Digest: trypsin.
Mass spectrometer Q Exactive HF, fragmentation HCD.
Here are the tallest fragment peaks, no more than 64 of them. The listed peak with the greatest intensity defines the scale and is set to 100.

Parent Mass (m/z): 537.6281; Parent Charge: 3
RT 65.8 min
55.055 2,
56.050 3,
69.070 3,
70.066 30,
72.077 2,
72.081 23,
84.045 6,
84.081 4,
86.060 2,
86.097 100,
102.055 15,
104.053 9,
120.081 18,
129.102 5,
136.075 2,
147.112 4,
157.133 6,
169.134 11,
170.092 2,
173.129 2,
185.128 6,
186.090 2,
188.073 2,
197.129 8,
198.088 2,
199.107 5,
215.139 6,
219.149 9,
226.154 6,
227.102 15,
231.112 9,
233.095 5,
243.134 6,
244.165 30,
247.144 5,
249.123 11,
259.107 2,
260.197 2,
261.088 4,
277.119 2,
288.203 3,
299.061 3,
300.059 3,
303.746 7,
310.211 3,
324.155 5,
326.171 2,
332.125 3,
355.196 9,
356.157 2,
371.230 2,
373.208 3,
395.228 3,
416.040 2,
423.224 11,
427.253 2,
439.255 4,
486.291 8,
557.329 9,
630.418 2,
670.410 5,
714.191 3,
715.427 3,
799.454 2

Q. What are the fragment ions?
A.
* 86.097 = imm L/I
* 244.165 = y2
* 70.066 = imm P
* 72.081 = imm V
* 120.081 = imm F
* 227.102 = int(PE)
* 102.055 = a1
* 169.134 = int(PV-CO)
* 249.123 = a2
* 423.224 = int(PEPV)
* 557.329 = y5
* 355.196 = y3-H2O
* 197.129 = int(PV)
* 486.291 = y4
* 215.139 = int(IE-CO)
* 84.045 = imm E-H2O
* 185.128 = int(LA)
* 243.134 = int(IE)
* 157.133 = int(LA-CO)
* 226.154 = y2-H2O
* 324.155 = int(PEP)
* 129.102 = y1-H2O
* 199.107 = int(PE-CO)
* 670.410 = y6
* 147.112 = y1
* 439.255 = int(EPVI)
* 84.081 = imm K-NH3
* 373.208 = y3
* 310.211 = int(PVI)
* 799.454 = y7
* 259.107 = b2-H2O
* 427.253 = int(IELA)
* 356.157 = b3-H2O
* 277.119 = b2
* 326.171 = int(EPV)

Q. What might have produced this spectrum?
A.
1. EFPEPVIELAIEPK (confidence 99%)